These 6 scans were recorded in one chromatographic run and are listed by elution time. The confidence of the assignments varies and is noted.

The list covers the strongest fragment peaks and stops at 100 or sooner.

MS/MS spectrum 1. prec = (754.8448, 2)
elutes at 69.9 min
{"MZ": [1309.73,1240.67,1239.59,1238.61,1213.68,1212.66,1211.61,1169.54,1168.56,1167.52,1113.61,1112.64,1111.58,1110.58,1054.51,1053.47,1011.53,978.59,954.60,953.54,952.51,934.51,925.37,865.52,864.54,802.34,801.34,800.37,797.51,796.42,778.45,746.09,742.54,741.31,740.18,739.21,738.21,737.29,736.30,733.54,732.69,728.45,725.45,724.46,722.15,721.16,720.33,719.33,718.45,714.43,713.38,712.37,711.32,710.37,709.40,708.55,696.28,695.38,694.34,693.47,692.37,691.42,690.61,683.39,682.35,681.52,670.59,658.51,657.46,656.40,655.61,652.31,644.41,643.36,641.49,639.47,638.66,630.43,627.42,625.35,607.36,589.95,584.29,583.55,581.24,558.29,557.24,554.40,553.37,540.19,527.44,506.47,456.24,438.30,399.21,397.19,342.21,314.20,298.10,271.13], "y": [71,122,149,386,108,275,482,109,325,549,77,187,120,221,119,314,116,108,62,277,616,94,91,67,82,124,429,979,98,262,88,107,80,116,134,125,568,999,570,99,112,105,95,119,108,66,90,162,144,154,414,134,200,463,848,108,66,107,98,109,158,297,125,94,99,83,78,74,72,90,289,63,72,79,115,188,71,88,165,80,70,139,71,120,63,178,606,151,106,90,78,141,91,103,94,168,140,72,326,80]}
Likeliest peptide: AGAAAGGPGVSGVC[Carbamidomethyl]VC[Trioxidation]K
P(correct): 90%
Runners-up: none close
Monoisotopic mass: 1507.6759 Da
Order not shown by the fragments: G2-A3, G9-V10, G12-V13, C16-K17
Fragment annotation: y2 +C[Trioxidation]K (298.10); y3 +V (397.19); y4 +C[Carbamidomethyl] (557.24); y6 +GV (713.38); y7 +S (800.37); y10 +PGV (1053.47); y10++ (527.44); y11 +G (1110.58); y12 +G (1167.52); y12++ (584.29); y13 +A (1238.61); y14 +A (1309.73); y16++ +GA (719.33); b4 (271.13); b5 +A (342.21); b6 +G (399.21); b7 +G (456.24); b8 +P (553.37); b10 +GV (709.40); b11 +S (796.42); b13 +GV (952.51); b14 +C[Carbamidomethyl] (1112.64); b15 +V (1211.61); y4-NH3 (540.19); b7-H2O (438.30); b10-H2O (691.42); b11-H2O (778.45); b13-H2O (934.51); a5 (314.20); precursor-H2O++ (746.09); y4 M+1 (558.29); b10-H2O M+1 (692.37); b10 M+1 (710.37); y6 M+1 (714.43); b11 M+1 (797.51); y7 M+1 (801.34); b13 M+1 (953.54); y10 M+1 (1054.51); y11 M+1 (1111.58); b14 M+1 (1113.61); y12 M+1 (1168.56); b15 M+1 (1212.66); y13 M+1 (1239.59)

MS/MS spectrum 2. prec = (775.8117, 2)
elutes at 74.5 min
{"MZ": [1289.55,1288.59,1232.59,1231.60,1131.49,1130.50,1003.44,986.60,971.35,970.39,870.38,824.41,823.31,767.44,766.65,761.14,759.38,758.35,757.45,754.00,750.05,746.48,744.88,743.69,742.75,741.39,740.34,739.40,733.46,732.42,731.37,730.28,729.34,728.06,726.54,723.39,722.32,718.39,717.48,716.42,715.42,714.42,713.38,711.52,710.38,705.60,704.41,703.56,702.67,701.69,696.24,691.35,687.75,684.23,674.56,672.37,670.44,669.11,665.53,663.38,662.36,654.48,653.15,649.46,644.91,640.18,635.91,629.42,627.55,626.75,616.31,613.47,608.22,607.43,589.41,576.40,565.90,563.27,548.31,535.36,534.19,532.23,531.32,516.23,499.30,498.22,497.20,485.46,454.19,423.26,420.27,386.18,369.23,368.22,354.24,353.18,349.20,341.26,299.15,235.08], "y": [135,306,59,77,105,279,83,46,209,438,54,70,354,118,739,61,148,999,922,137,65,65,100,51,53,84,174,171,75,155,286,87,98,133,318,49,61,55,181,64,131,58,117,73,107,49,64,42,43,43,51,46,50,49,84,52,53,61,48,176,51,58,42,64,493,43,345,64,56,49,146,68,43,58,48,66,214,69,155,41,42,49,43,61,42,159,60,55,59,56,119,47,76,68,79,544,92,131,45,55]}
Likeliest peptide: VYGTC[Carbamidomethyl]FC[Carbamidomethyl]DQAC[Propionamide]R
P(correct): 70%
Runners-up: none close
Fragment annotation: y2 +C[Propionamide]R (349.20); y3 +A (420.27); y4 +Q (548.31); y5 +D (663.38); y6 +C[Carbamidomethyl] (823.31); y7 +F (970.39); y8 +C[Carbamidomethyl] (1130.50); y8++ (565.90); y9 +T (1231.60); y9++ (616.31); y10 +G (1288.59); y10++ (644.91); y11++ +Y (726.54); b8 (1003.44); b9 +Q (1131.49); y4-NH3 (531.32); y10-H2O++ (635.91); y11-H2O++ (717.48); b5-H2O (563.27); b6-H2O (710.38); b7-H2O (870.38); precursor-H2O++ (766.65); y6 M+1 (824.41); y7 M+1 (971.35); y9 M+1 (1232.59); y10 M+1 (1289.55)

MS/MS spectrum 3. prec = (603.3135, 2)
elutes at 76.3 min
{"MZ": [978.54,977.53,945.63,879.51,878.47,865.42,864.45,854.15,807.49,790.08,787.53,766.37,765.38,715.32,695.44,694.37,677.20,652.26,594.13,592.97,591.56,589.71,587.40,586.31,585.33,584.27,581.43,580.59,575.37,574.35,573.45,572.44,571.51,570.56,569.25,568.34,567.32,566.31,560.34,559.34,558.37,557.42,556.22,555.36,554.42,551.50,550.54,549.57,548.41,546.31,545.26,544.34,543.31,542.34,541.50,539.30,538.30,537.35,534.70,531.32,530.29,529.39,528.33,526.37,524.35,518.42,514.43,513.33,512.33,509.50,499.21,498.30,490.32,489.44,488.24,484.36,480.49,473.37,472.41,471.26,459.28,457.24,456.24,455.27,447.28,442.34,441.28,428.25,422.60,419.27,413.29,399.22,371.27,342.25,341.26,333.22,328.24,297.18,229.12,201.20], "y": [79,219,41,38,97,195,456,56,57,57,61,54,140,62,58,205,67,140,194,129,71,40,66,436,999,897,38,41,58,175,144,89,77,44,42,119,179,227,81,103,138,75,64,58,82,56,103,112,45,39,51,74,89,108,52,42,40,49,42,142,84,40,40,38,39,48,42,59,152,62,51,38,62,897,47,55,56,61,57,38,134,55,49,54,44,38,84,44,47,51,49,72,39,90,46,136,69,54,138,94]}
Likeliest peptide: N[Deamidated]IIGLQM[Oxidation]GTNK
P(correct): 95%
Runners-up: none close
Monoisotopic mass: 1204.6122 Da
Order not shown by the fragments: N1-I2, G8-T9, N10-K11
Fragment annotation: y4 (419.27); y5 +M[Oxidation] (566.31); y6 +Q (694.37); y7 +L (807.49); y8 +G (864.45); y9 +I (977.53); y9++ (489.44); b2 +N[Deamidated]I (229.12); b3 +I (342.25); b4 +G (399.22); b5 +L (512.33); b7 +QM[Oxidation] (787.53); b9 +GT (945.63); a2 (201.20); a4 (371.27); b5 M+1 (513.33); y6 M+1 (695.44); y8 M+1 (865.42); y9 M+1 (978.54)

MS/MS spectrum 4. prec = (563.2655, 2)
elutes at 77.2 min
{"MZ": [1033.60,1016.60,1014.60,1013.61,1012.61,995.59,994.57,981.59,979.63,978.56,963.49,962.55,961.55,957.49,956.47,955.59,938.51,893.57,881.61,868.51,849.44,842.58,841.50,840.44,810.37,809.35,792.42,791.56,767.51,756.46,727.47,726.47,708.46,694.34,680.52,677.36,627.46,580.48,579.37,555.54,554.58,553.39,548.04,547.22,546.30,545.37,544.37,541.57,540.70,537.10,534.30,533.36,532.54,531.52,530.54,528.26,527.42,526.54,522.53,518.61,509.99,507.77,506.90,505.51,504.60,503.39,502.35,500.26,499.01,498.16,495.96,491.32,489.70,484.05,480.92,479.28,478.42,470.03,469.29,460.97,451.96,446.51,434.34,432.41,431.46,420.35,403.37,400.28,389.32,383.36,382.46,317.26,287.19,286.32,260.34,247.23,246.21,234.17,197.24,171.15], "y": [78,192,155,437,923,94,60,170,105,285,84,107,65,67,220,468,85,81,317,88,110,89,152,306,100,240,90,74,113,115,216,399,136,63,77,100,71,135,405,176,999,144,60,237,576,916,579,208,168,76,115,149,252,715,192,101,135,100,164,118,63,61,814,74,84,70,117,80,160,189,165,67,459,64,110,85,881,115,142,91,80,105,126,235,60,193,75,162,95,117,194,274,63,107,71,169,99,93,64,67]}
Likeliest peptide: IGN[Deamidated]NFM[Oxidation]DGLK
P(correct): 80%
Runners-up: IGNN[Deamidated]FM[Oxidation]DGLK, 15%
These differ only in where the modification sits.
Fragment annotation (first sequence): y2 +LK (260.34); y3 +G (317.26); y4 +D (432.41); y5 +M[Oxidation] (579.37); y6 +F (726.47); y7 +N (840.44); y8 +N[Deamidated] (955.59); y8++ (478.42); y9 +G (1012.61); y9++ (506.90); b2 +IG (171.15); b3 +N[Deamidated] (286.32); b4 +N (400.28); b6 +FM[Oxidation] (694.34); b7 +D (809.35); y6-H2O (708.46); y8-NH3 (938.51); y9-H2O (994.57); b6-NH3 (677.36); b7-NH3 (792.42); b9-H2O (961.55); precursor-H2O++ (554.58); y5 M+1 (580.48); y6 M+1 (727.47); b7 M+1 (810.37); y7 M+1 (841.50); y8 M+1 (956.47); y9 M+1 (1013.61)

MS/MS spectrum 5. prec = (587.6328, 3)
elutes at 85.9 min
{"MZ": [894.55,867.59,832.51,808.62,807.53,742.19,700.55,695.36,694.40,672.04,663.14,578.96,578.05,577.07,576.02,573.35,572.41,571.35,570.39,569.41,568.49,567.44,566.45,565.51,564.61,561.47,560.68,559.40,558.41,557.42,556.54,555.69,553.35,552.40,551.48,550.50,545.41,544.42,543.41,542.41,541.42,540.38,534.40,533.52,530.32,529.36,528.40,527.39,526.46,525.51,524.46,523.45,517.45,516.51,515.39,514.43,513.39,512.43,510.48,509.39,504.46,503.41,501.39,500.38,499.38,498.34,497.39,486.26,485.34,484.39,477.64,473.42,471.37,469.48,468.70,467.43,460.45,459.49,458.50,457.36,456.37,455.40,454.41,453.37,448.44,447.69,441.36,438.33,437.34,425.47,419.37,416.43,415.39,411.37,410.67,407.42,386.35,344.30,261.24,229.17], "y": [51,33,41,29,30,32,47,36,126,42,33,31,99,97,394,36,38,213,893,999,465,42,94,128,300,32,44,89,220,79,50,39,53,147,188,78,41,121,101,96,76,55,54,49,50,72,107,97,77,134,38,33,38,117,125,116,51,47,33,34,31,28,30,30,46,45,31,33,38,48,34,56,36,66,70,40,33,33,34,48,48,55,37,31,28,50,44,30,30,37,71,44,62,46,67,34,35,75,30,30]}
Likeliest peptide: QPLDQATISLQM[Oxidation]GTNK
P(correct): 55%
Runners-up: none close
Fragment annotation: y2 +NK (261.24); y6 (694.40); b10-H2O++ (525.51); y6 M+1 (695.36)

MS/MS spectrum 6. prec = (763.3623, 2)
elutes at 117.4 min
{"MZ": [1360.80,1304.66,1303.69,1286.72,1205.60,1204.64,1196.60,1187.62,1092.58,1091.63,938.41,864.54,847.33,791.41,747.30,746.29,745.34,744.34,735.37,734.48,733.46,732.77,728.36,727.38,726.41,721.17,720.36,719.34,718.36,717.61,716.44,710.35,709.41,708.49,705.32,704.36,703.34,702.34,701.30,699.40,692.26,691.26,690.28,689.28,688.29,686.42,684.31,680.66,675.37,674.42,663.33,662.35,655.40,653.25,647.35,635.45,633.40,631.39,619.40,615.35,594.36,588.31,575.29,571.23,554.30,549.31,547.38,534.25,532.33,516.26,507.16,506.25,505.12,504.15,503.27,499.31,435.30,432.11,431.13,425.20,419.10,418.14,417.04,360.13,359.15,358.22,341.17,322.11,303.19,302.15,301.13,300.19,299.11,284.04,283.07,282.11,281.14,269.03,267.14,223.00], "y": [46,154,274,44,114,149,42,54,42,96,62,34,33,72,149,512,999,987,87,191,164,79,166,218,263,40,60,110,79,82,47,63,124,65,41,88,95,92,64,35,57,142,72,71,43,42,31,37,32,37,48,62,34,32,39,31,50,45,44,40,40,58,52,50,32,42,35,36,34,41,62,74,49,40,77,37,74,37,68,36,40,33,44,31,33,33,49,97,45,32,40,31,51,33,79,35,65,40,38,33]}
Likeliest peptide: SELSGNFEQVIVGM[Oxidation]
P(correct): 90%
Runners-up: none close
Monoisotopic mass: 1524.7130 Da
Order not shown by the fragments: S1-L3, S4-N6
Fragment annotation: y3 +VGM[Oxidation] (322.11); y4 +I (435.30); y5 +V (534.25); y6 +Q (662.35); y7 +E (791.41); y8 +F (938.41); y11 +SGN (1196.60); b6 (588.31); b7 +F (735.37); b8 +E (864.54); b10 +QV (1091.63); b11 +I (1204.64); b12 +V (1303.69); b13 +G (1360.80); b6-NH3 (571.23); b8-NH3 (847.33); b11-NH3 (1187.62); b12-NH3 (1286.72); b11 M+1 (1205.60); b12 M+1 (1304.66)

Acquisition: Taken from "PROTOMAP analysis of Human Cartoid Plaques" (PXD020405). The analysed material came from Homo sapiens. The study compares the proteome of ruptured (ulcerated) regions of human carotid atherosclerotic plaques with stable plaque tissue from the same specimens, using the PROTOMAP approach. 100 µg protein extract separated on 10% SDS-PAGE; each lane cut into 22 bands, in-gel trypsin digestion; label-free LC-MS/MS on LTQ or LTQ Orbitrap Velos. Proteolysis: trypsin. Fragmentation method: CID. Fragment masses are of low resolution, good to about 0.5 m/z.